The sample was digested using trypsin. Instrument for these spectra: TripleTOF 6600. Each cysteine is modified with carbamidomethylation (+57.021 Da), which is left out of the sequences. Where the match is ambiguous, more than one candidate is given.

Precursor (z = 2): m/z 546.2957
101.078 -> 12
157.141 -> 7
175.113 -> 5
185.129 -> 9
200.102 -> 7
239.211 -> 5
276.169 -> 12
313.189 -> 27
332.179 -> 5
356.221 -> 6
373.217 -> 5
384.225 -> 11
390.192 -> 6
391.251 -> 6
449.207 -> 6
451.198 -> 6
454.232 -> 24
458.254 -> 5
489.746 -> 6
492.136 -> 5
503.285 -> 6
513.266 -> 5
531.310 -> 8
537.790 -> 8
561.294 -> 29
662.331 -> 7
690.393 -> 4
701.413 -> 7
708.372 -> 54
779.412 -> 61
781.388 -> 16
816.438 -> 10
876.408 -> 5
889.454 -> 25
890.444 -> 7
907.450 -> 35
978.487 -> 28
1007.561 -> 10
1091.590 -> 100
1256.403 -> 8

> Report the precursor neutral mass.
1090.577 Da. Working: subtract the proton mass 1.00728 from the m/z, then multiply by 2.

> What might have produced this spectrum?
LAQAFGIDTR, probability 99%

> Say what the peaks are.
y2 = 276.169; y5 = 561.294; y6 = 708.372; y7 = 779.412; y8 = 907.450; y8++ = 454.232; y9 = 978.487; y9++ = 489.746; b2 = 185.129; b3 = 313.189; b4 = 384.225; b8 = 816.438; y8-H2O = 889.454; y8-NH3 = 890.444; prec-NH3++ = 537.790; prec = 1091.590; internal AQ = 200.102

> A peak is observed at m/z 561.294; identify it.
At m/z 561.294: y5, corresponding to the last 5 residues (GIDTR), charge 1+.

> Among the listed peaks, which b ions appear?
b2, b3, b4 and b8.